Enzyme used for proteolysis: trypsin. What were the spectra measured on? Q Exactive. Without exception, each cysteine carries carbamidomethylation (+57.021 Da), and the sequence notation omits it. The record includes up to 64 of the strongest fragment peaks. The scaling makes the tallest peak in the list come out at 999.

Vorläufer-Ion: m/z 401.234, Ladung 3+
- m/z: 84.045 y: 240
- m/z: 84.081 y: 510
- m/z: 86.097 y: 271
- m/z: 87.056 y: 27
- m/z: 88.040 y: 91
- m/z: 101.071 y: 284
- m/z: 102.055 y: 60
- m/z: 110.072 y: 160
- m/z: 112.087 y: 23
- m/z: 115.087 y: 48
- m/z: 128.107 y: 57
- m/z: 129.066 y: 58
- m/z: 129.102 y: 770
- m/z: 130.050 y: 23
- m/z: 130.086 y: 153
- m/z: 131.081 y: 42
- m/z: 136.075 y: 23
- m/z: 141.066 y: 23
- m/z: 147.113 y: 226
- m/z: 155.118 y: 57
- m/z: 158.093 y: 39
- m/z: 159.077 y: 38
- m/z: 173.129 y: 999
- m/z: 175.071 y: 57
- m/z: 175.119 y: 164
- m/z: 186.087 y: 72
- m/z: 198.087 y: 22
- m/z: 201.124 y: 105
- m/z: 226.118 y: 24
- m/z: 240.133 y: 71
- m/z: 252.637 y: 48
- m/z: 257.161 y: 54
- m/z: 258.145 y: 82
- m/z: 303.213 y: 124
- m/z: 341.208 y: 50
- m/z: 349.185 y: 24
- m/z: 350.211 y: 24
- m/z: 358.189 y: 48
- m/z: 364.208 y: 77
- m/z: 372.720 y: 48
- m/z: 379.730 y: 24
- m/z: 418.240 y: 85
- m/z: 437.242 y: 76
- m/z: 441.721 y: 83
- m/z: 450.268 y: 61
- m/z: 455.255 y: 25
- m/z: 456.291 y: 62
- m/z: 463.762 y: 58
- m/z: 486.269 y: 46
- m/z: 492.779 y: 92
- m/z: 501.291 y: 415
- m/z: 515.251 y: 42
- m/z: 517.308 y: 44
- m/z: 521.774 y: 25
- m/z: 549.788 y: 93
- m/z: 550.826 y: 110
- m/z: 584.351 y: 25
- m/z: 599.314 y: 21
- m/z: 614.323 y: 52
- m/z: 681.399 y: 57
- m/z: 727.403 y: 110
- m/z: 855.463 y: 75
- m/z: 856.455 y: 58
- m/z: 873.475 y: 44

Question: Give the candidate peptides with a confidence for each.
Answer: TVKDRDVLQK
How sure: confident
Runners-up: -

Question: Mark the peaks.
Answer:
84.045,imm(Q-NH3)
84.081,imm(K-NH3)
86.097,imm(L/I)
88.040,imm(D)
101.071,imm(Q)
112.087,imm(R-NH3)
129.102,y1-H2O
130.086,y1-NH3
147.113,y1
173.129,a2
201.124,b2
257.161,y2-H2O
258.145,y2-NH3
349.185,b6-H2O++
358.189,b6++
379.730,y6++
437.242,y7++
492.779,y8-NH3++
501.291,y8++
550.826,y9++
855.463,y7-H2O
856.455,y7-NH3
873.475,y7

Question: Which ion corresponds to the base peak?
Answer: m/z 173.129 represents a2, namely the first 2 residues (TV), charge 1+, minus CO.

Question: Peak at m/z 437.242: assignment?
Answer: The annotation at m/z 437.242 is y7++, which stands for the last 7 residues (DRDVLQK), charge 2+.

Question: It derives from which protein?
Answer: Large ribosomal subunit protein bL17 (rplQ, Q1D747), residues 69 to 78.